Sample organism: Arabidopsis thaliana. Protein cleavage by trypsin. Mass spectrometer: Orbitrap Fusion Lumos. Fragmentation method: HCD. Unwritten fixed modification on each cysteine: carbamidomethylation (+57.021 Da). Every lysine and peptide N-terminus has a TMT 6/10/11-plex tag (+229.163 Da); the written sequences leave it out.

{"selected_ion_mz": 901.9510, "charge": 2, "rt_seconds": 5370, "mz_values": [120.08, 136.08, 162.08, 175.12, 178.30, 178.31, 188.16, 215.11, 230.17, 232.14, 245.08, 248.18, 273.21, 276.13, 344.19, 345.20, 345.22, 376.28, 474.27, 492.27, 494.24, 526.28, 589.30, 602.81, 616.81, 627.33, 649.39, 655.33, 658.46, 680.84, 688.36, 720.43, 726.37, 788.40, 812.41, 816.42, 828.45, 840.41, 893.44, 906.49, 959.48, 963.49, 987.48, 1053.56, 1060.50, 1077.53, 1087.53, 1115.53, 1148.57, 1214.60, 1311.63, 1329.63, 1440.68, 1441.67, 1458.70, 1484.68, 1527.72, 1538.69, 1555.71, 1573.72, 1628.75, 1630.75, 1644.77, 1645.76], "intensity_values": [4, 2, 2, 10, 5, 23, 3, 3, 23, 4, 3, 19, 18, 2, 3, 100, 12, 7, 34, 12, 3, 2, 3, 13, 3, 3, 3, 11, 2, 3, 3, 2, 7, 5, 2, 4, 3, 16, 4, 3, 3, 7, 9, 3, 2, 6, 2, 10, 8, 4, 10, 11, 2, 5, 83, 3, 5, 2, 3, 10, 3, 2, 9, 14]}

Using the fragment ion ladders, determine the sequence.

A precursor at m/z 901.9510 with charge 2+ means a neutral mass of 1801.887 Da.

y ladder, read from the C-terminal end, beginning with water plus a proton (19.018):
y1 175.12: +156.10 = R
y2 232.14: +57.02 = G
y3 345.22: +113.08 = L/I
y4 474.27: +129.05 = E
y5 589.30: +115.03 = D
y6 688.36: +99.06 = V
y7 816.42: +128.06 = Q
y8 963.49: +147.07 = F
y9 1077.53: +114.04 = N
y10 1148.57: +71.04 = A
y11 1311.63: +163.06 = Y
Delta mass, final y ion to intact peptide (MH+): 491.26 = maybe D + F, after taking off the terminal +229.16; order not shown

b ladder as read from the N-terminus, with a proton (1.007) as the base:
b1 345.20: +344.19 = a mass that would fit D, after taking off the terminal +229.16
b2 492.27: +147.07 = F
b3 655.33: +163.06 = Y
b4 726.37: +71.04 = A
b5 840.41: +114.04 = N
b6 987.48: +147.07 = F
b7 1115.53: +128.05 = Q
b8 1214.60: +99.07 = V
b9 1329.63: +115.03 = D

Combined: [gap 344.19]FYANFQVDELGR. These steps give only the mass of each gap. Any L could be I.

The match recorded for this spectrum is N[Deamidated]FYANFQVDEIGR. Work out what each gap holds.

The gap of 344.19 is [TMT6plex]-N[Deamidated], calculated 344.190.
The peptide's calculated mass is 1801.884 Da.

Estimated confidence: firm
Peak labels:
120.08,imm. F
136.08,imm. Y
175.12,y1+
215.11,y2-NH3+
230.17,cleaved tag
232.14,y2+
245.08,int. DE
276.13,int. FQ
345.20,b1+
345.22,y3+
474.27,y4+
492.27,b2+
589.30,y5+
627.33,a3+
655.33,b3+
688.36,y6+
726.37,b4+
812.41,a5+
816.42,y7+
840.41,b5+
893.44,p-NH3++
959.48,a6+
963.49,y8+
987.48,b6+
1060.50,y9-NH3+
1077.53,y9+
1087.53,a7+
1115.53,b7+
1148.57,y10+
1214.60,b8+
1311.63,y11+
1329.63,b9+